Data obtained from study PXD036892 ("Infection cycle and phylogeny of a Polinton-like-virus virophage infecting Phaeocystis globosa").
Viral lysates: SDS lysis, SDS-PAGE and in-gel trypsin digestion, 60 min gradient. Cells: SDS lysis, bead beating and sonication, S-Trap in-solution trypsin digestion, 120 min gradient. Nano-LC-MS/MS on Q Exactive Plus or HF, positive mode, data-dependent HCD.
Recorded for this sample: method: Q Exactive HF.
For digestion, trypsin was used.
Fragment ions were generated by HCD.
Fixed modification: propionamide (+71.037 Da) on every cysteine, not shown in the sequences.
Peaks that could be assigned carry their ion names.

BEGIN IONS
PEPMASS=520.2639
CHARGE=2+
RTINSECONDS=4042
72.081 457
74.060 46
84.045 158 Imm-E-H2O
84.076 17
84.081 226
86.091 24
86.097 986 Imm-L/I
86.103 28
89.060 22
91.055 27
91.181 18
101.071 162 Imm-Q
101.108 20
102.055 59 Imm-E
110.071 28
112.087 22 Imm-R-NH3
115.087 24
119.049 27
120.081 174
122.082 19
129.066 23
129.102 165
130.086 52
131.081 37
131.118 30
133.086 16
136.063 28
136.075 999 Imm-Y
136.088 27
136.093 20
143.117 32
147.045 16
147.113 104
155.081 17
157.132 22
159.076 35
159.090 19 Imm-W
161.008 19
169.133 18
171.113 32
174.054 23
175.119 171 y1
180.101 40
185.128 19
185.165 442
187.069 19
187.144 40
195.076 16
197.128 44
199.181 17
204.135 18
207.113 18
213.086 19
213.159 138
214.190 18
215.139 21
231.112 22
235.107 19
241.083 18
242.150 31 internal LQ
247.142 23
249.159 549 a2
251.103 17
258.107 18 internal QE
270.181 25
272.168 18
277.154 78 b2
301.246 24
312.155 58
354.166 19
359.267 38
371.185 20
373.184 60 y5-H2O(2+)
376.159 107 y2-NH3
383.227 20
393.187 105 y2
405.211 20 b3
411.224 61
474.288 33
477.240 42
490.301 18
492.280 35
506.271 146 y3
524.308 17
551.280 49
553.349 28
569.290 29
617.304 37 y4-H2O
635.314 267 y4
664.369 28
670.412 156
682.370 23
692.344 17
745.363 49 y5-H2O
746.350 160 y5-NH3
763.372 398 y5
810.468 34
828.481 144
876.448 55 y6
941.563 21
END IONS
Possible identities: {"YLQEIW[Dioxidation]R": 0.90}
Monoisotopic mass: 1038.5134 Da; Intensity explained: 55%; Cleavages seen: 6 of 6; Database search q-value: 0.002; From protein: Ribosomal protein L15 (PANT1444_LOCUS1709, A0A7S0HAE4); Protein positions: 6-12; Measured neutral mass: 1038.513 Da; Order not shown by the fragments: none